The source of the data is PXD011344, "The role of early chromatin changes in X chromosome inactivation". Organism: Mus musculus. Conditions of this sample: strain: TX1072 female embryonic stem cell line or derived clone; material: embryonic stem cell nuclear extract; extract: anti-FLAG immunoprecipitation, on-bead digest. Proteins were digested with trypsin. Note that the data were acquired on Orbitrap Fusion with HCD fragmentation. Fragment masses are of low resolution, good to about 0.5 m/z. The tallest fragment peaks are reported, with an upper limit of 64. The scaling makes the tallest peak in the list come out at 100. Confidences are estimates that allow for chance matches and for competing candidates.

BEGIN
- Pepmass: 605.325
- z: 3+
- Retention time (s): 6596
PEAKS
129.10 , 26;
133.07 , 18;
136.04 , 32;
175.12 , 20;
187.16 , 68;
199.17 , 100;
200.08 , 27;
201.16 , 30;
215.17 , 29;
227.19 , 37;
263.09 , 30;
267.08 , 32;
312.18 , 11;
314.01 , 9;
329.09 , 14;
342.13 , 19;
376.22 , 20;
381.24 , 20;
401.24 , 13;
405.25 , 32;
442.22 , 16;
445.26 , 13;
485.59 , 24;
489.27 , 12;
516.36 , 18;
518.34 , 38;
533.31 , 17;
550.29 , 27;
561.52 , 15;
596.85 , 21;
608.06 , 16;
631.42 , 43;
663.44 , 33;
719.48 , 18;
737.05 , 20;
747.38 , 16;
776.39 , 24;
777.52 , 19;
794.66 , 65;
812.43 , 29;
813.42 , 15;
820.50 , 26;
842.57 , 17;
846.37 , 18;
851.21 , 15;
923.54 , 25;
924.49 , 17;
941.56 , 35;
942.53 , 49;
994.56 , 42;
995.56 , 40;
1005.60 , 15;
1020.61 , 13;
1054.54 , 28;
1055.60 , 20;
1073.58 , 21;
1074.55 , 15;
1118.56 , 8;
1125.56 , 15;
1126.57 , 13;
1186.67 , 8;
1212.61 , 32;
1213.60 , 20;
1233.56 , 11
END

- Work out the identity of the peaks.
  y3 +MCK 381.24 | y7 812.43 | y8 +E 941.56 | y9 +L 1054.54 | y10 +A 1125.56 | y10+++ 376.22 | y11 +S 1212.61 | y11+++ 405.25 | y12++ +L 663.44 | y13++ +F 737.05 | y14++ +D 794.66 | y15++ +I 851.21 | b2 +II 227.19 | b3 +D 342.13 | b4 +F 489.27 | y1-H2O 129.10 | a2 199.17 | y7 isotope 813.42 | y9 isotope 1055.60 | y10 isotope 1126.57 | y11 isotope 1213.60

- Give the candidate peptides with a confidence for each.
  IIDFLSALEGFKVMCK (confident, 99%)

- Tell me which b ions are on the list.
  b2, b3 and b4.

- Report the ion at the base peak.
  The signal at m/z 199.17 is annotated a2: the first 2 residues (II), charge 1+, minus CO.

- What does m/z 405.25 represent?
  That's y11+++ at m/z 405.25, in other words the last 11 residues (SALEGFKVMCK), charge 3+.

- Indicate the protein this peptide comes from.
  DNA mismatch repair protein Msh6 (Msh6, P54276), residues 852 to 867.